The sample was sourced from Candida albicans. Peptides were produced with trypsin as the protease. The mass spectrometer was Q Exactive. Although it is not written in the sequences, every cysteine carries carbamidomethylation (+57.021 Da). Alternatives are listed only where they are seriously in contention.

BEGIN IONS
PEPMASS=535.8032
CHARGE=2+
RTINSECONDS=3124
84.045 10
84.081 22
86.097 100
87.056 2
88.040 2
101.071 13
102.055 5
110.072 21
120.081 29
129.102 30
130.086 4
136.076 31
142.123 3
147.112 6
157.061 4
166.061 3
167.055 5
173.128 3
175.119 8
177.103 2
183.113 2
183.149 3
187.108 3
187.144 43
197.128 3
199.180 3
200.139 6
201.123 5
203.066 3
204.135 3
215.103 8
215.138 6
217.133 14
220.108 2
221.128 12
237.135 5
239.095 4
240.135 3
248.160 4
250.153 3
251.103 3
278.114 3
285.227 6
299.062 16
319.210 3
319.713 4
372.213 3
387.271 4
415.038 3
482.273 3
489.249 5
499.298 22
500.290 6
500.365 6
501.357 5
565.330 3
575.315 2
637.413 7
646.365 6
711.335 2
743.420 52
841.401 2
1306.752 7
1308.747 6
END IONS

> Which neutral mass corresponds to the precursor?
From (m/z − 1.00728) × 2 we get 1069.592 Da.

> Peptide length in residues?
9 residues in total.

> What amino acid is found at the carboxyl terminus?
It is arginine (R).

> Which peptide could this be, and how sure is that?
VDIPFPVQR
ID confidence: 98%

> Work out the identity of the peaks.
  175.119 y1
  499.298 y4
  250.153 y4(2+)
  646.365 y5
  743.420 y6
  372.213 y6(2+)
  215.103 b2
  482.273 y4-17
  187.108 a2
  84.045 imm Q-17
  86.097 imm L/I
  88.040 imm D
  101.071 imm Q
  120.081 imm F